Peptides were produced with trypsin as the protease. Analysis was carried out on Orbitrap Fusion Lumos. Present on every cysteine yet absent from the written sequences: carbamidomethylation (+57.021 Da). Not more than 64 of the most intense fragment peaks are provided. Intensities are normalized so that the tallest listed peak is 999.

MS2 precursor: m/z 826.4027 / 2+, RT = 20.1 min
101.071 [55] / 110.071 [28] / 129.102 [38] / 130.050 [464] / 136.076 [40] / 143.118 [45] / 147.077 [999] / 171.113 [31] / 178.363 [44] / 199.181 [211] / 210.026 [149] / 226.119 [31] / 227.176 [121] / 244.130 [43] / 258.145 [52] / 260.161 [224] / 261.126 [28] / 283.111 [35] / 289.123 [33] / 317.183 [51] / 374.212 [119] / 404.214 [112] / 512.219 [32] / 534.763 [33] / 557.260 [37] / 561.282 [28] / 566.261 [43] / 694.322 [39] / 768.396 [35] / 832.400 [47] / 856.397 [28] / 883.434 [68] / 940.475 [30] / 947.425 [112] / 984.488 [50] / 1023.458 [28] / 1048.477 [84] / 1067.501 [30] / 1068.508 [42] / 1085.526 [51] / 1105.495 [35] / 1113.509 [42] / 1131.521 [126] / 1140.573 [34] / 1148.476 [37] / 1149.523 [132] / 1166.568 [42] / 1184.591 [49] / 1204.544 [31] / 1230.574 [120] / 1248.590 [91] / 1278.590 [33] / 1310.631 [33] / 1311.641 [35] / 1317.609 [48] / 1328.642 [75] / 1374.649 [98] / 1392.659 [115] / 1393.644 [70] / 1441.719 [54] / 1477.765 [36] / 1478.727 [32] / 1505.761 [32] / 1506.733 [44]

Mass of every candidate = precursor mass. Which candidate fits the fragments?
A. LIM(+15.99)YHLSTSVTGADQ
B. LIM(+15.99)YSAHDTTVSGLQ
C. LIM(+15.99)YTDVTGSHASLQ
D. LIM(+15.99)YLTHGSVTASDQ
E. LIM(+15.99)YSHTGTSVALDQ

B; LIM(+15.99)YSAHDTTVSGLQ. Count of matched b and y ions: 4 for A, 13 for B, 6 for C, 4 for D and 4 for E.

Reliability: 99%
Peak annotations: 147.077: y1, 260.161: y2, 317.183: y3, 404.214: y4, 1278.590: y12, 227.176: b2, 374.212: b3, 832.400: b7, 947.425: b8, 1048.477: b9, 1149.523: b10, 1248.590: b11, 1392.659: b13, 130.050: y1-NH3, 883.434: b8-CH4SO, 1085.526: b10-CH4SO, 1131.521: b10-H2O, 566.261: b10-H2O²⁺, 1184.591: b11-CH4SO, 1230.574: b11-H2O, 1317.609: b12-H2O, 1328.642: b13-CH4SO, 1374.649: b13-H2O, 199.181: a2, 143.118: internal GL-CO, 171.113: internal GL, 226.119: internal VSG-H2O, 244.130: internal VSG, 258.145: internal SGL, 261.126: internal IM(+15.99), 101.071: Q immonium, 110.071: H immonium, 136.076: Y immonium